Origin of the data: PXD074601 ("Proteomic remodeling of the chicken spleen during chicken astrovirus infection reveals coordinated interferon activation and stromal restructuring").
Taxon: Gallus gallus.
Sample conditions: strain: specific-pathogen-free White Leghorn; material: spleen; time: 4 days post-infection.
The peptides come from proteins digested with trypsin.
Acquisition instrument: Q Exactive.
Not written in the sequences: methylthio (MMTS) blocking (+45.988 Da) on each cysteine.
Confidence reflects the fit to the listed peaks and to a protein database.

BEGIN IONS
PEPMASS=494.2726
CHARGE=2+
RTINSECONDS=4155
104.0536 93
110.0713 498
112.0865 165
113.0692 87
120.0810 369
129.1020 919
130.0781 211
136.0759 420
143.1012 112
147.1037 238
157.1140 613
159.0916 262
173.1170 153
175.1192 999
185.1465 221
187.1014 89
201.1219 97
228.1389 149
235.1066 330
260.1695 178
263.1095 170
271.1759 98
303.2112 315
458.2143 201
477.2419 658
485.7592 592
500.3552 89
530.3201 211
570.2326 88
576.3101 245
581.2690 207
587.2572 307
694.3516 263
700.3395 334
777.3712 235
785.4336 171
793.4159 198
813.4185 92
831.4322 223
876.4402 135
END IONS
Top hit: RWDELIR (confidence 0.99)
Formula: C44H70N14O12
Calculated monoisotopic mass: 986.5298 Da
Error: +0.9 ppm
Matched intensity: 34%
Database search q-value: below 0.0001
Measured neutral mass: 986.531 Da
Peak assignments: 112.09: imm. R-NH3 | 159.09: imm. W | 175.12: y1 | 271.18: y2-NH3 | 458.21: b3 | 485.76: prec-NH3^2 | 530.32: y4 | 570.23: b4-NH3 | 587.26: b4 | 700.34: b5 | 785.43: a6 | 813.42: b6 | 831.43: y6